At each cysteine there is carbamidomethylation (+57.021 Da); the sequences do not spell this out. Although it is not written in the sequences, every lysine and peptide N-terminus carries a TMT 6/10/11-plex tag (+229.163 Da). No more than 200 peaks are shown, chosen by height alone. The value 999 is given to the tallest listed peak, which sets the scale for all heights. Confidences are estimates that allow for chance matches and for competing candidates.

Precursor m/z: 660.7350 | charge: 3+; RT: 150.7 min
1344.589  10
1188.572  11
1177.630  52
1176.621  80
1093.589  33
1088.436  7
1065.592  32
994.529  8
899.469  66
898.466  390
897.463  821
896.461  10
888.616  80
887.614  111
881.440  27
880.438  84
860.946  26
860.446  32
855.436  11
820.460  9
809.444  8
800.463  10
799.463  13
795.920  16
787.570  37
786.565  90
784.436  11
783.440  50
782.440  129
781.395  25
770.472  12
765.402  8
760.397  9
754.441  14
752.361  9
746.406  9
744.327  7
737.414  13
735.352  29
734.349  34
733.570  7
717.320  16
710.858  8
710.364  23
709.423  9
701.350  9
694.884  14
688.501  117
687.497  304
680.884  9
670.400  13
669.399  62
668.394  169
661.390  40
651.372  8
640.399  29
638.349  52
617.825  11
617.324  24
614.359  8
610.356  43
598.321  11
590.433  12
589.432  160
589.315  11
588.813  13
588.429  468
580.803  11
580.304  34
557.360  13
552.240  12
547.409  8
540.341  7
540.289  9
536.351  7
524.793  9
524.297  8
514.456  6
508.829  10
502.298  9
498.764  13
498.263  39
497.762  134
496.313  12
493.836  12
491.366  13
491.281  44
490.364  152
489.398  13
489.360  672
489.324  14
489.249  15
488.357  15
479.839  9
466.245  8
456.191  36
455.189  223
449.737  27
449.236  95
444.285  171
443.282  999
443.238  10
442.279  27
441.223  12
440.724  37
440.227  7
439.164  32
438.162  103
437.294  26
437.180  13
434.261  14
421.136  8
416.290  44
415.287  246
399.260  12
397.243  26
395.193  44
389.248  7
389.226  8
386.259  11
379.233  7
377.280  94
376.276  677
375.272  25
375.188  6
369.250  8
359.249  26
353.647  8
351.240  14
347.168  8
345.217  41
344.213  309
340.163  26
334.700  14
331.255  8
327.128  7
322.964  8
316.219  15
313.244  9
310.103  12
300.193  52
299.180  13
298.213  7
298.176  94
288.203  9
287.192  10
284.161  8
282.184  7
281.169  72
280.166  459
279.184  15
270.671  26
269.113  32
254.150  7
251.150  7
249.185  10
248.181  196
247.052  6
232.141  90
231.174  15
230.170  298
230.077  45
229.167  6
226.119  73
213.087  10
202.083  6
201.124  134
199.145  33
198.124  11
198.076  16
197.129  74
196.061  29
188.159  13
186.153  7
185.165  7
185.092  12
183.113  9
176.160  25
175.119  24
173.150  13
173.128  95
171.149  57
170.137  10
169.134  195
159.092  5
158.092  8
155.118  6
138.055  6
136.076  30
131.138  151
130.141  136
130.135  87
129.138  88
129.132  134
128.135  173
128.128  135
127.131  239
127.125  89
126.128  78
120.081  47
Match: NVPQNDPVTVVVLK (0.99)
Mass error: +0.5 ppm
Intensity explained: 81%
Residues the ladder does not order: P3-Q4, P7-V8
Fragment annotation:
y1 +K 376.276
y2 +L 489.360
y3 +V 588.429
y4 +V 687.497
y5 +V 786.565
y6 +T 887.614
b1 +N 344.213
b2 +V 443.282
b4 +PQ 668.394
b5 +N 782.440
b6 +D 897.463
b8 +PV 1093.589
y1-NH3 359.249
b4-NH3 651.372
b6-NH3 880.438
b9-H2O 1176.621
a1 316.219
a2 415.287
a4 640.399
a5 754.441
a8 1065.592
int(VP-CO) 169.134
int(VV-CO) 171.149
int(VT-CO) 173.128
int(VT-H2O) 183.113
int(DP-CO) 185.092
int(VP) 197.129
int(PQ-CO) 198.124
int(VV) 199.145
int(VT) 201.124
int(ND-CO) 202.083
int(DP) 213.087
int(PQ) 226.119
int(ND) 230.077
int(PVT-H2O) 280.166
int(VTV-H2O) 282.184
int(PVT) 298.176
int(VVV) 298.213
int(VTV) 300.193
int(NDP) 327.128
int(PQN) 340.163
int(PVTV) 397.243
int(VTVV) 399.260
int(PQND) 455.189
int(PVTVV) 496.313
int(PQNDP) 552.240
cleaved tag 230.170
tag reporter 126.128
tag reporter 127.125
tag reporter 127.131
tag reporter 128.128
tag reporter 128.135
tag reporter 129.132
tag reporter 129.138
tag reporter 130.135
tag reporter 130.141
tag reporter 131.138
int(VP-CO) iso1 170.137
cleaved tag iso1 231.174
int(PVT-H2O) iso1 281.169
int(PVT) iso1 299.180
b1 iso1 345.217
y1 iso1 377.280
a2 iso1 416.290
b2 iso1 444.285
int(PQND) iso1 456.191
y2 iso1 490.364
y2 iso2 491.366
y3 iso1 589.432
y3 iso2 590.433
b4 iso1 669.399
b4 iso2 670.400
y4 iso1 688.501
b5 iso1 783.440
y5 iso1 787.570
b6-NH3 iso1 881.440
y6 iso1 888.616
b6 iso1 898.466
b6 iso2 899.469
b9-H2O iso1 1177.630

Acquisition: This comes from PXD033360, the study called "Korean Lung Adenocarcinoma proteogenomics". Sampled organism(s): Homo sapiens. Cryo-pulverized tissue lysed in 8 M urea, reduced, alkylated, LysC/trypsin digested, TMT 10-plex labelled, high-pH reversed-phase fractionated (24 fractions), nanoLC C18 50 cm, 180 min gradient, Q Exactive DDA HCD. The sample: material: lung tissue; clinical group: never-smoker lung adenocarcinoma without EGFR or ALK alteration; extract: tryptic peptides, high-pH reversed-phase fraction, global proteome; fraction: 2. Protease for the digest: trypsin. Mass spectrometer Q Exactive, fragmentation HCD.